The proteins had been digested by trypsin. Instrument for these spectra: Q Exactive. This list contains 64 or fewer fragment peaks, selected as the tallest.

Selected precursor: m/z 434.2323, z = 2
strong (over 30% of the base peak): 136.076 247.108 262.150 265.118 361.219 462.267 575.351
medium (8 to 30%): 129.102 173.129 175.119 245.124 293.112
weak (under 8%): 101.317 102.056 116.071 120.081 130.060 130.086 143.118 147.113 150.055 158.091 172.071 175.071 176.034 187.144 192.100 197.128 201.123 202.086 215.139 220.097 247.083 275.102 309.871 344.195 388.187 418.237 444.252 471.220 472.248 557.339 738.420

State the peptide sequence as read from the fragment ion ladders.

For the precursor at m/z 434.2323 in charge state 2+, the neutral mass is 866.450 Da.

Beginning at water plus a proton (19.018), read the y ions from the C-terminus:
y1 175.119: +156.101 = R
y2 262.150: +87.031 = S
y3 361.219: +99.069 = V
y4 462.267: +101.048 = T
y5 575.351: +113.084 = L/I
y6 738.420: +163.069 = Y
Last y -> MH+ (whole peptide): 129.04 = E

EYLTVSR matches; calculated mass 866.450 Da. Telling L from I takes more than these masses.

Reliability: near certain, 99%
Assigned peaks:
175.119 → y1 +R
262.150 → y2 +S
361.219 → y3 +V
462.267 → y4 +T
575.351 → y5 +L
738.420 → y6 +Y
293.112 → b2 +EY
158.091 → y1-NH3
245.124 → y2-NH3
344.195 → y3-NH3
444.252 → y4-H2O
557.339 → y5-H2O
275.102 → b2-H2O
388.187 → b3-H2O
102.056 → a1
265.118 → a2
173.129 → int. TV-CO
187.144 → int. LT-CO
197.128 → int. LT-H2O
201.123 → int. TV
215.139 → int. LT
136.076 → imm(Y)